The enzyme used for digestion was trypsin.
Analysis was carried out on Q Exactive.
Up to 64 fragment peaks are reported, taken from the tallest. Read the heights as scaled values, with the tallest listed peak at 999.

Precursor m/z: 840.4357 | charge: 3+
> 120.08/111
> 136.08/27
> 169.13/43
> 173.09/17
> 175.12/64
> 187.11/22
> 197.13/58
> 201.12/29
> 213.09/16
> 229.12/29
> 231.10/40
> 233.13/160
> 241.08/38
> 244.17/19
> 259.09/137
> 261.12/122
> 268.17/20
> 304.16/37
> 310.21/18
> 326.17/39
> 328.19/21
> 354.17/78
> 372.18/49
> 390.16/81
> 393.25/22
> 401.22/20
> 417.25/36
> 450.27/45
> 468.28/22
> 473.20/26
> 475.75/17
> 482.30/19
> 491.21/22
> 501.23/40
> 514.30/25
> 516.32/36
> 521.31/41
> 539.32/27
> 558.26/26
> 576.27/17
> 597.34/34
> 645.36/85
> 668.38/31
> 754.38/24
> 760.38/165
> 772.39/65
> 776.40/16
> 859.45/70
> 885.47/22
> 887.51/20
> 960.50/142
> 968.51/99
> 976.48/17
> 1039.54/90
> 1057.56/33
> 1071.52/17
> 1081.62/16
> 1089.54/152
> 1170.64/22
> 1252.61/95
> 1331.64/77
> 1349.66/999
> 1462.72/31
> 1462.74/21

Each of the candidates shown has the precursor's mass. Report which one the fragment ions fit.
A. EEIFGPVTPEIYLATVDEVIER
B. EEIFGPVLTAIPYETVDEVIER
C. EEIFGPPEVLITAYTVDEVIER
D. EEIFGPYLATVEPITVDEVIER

Best fit: B
Number of matched b and y ions: 12 for A, 19 for B, 11 for C and 13 for D.

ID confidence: secure
Peak annotations:
| m/z | ion |
|---|---|
| 120.08 | imm F |
| 136.08 | imm Y |
| 169.13 | int PV-CO |
| 173.09 | int TA |
| 175.12 | y1 |
| 197.13 | int PV |
| 201.12 | int TV |
| 229.12 | int EV |
| 231.10 | a2 |
| 233.13 | int PY-CO |
| 241.08 | b2-H2O |
| 259.09 | b2 |
| 261.12 | int PY |
| 304.16 | y2 |
| 310.21 | int PVL |
| 354.17 | b3-H2O |
| 372.18 | b3 |
| 390.16 | int PYE |
| 401.22 | int FGPV |
| 417.25 | y3 |
| 482.30 | int PVLTA |
| 491.21 | int PYET |
| 501.23 | b4-H2O |
| 516.32 | y4 |
| 558.26 | b5-H2O |
| 576.27 | b5 |
| 645.36 | y5 |
| 754.38 | b7-H2O |
| 760.38 | y6 |
| 772.39 | b7 |
| 859.45 | y7 |
| 885.47 | b8 |
| 960.50 | y8 |
| 968.51 | b9-H2O |
| 1039.54 | b10-H2O |
| 1057.56 | b10 |
| 1071.52 | y9-H2O |
| 1089.54 | y9 |
| 1170.64 | b11 |
| 1252.61 | y10 |
| 1331.64 | y11-H2O |
| 1349.66 | y11 |
| 1462.74 | y12 |